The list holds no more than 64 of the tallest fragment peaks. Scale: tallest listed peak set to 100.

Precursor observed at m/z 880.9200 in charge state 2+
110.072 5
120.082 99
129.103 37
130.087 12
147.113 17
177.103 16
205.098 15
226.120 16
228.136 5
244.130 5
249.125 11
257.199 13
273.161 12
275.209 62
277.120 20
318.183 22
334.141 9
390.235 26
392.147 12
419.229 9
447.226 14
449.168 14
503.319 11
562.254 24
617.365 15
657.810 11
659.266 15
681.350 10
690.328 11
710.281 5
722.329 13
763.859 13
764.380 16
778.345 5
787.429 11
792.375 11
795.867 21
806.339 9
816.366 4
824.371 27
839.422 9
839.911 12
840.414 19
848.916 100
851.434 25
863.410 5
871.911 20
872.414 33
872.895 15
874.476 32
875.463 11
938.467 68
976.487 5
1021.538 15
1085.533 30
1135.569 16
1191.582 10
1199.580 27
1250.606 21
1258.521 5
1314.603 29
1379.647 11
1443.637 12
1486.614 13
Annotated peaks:
147.113,y1 +K
275.209,y2 +K
390.235,y3 +D
503.319,y4 +L
617.365,y5 +N
851.434,y7 +SM(ox)
938.467,y8 +S
1085.533,y9 +F
1199.580,y10 +N
1314.603,y11 +D
657.810,y11 2+
1443.637,y12 +E
722.329,y12 2+
795.867,y13 2+ +F
824.371,y14 2+ +G
318.183,b3 +LGF
447.226,b4 +E
562.254,b5 +D
1258.521,b11
1486.614,b13 +LD
129.103,y1-H2O
130.087,y1-NH3
257.199,y2-H2O
787.429,y7-CH4SO
1021.538,y9-CH4SO
1250.606,y11-CH4SO
1379.647,y12-CH4SO
690.328,y12-CH4SO 2+
763.859,y13-CH4SO 2+
792.375,y14-CH4SO 2+
659.266,b6-NH3
806.339,b7-NH3
419.229,a4
848.916,precursor-CH4SO 2+
871.911,precursor-H2O 2+
177.103,internal GF-CO
205.098,internal GF
228.136,internal NL
244.130,internal DK
249.125,internal FE-CO
277.120,internal FE
334.141,internal GFE
392.147,internal FED
449.168,internal GFED
120.082,imm F
872.414,precursor-H2O 2+ 13C
Interpretation: LGFEDNFSSM(ox)NLDKK
Estimated probability: 99%
Formula: C76H117N19O27S
Theoretical neutral mass: 1759.8087 Da
Precursor error: +9.5 ppm
Matched intensity: 83%
Source protein: Inositol polyphosphate 5-phosphatase OCRL (OCRL, Q01968)
Species: Homo sapiens
Measured neutral mass: 1759.825 Da
Stretches of unproven order: S9-M10

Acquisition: The sample is from Homo sapiens. Method used for fragmentation: HCD.